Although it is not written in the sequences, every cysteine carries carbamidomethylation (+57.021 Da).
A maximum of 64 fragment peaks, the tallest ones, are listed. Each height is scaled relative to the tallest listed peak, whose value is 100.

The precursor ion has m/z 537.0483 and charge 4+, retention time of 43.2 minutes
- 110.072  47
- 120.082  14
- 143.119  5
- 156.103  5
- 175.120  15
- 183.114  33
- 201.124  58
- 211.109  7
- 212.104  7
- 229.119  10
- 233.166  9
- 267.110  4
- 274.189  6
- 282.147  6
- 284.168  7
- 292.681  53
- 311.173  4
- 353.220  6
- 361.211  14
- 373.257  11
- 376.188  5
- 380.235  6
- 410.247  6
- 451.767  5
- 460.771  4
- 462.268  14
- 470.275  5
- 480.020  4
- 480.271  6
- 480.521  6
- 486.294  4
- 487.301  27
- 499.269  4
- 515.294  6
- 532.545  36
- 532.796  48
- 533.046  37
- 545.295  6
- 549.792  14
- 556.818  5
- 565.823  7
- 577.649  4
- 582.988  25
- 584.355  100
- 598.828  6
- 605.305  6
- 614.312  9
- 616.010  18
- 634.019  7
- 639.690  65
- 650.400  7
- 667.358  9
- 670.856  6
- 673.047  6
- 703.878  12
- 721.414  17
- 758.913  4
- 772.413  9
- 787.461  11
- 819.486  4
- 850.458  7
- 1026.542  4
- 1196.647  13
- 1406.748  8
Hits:
* EVAVLRHLETFEHPNVVR | almost certain
PTMs: none | Calculated mass: 2144.1491 Da | Mass error: +7.0 ppm | Matched intensity: 82% | Cleavages seen: 15 of 17 | Protein's organism: Homo sapiens | Precursor neutral mass: 2144.164 Da
Peak annotations: 110.07 [H immonium]; 120.08 [F immonium]; 175.12 [y_1]; 201.12 [a_2]; 211.11 [b_2-18]; 212.10 [PN internal]; 229.12 [b_2]; 267.11 [EH internal]; 274.19 [y_2]; 282.15 [b_3-18]; 284.17 [y_5-17^2]; 292.68 [y_5^2]; 311.17 [PNV internal]; 361.21 [y_6^2]; 373.26 [y_3]; 470.28 [y_4-17]; 480.02 [y_16^4]; 480.27 [y_16^4+i]; 480.52 [y_16^4+2i]; 487.30 [y_4]; 499.27 [y_8^2]; 515.29 [b_9-18^2]; 532.55 [precursor-18^4]; 532.80 [precursor-17^4]; 533.05 [precursor-17^4+i]; 545.30 [y_13^3]; 549.79 [y_9^2]; 565.82 [b_10-18^2]; 582.99 [y_14^3]; 584.36 [y_5]; 605.31 [y_10-18^2]; 614.31 [y_10^2]; 616.01 [y_15^3]; 639.69 [y_16^3]; 650.40 [b_6-18]; 670.86 [y_11^2]; 703.88 [b_12-18^2]; 721.41 [y_6]; 772.41 [b_13-18^2]; 787.46 [b_7-18]; 850.46 [y_7]; 1406.75 [b_12-18]

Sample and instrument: Sample organism: Homo sapiens. Digest: trypsin. The fragments were produced by HCD.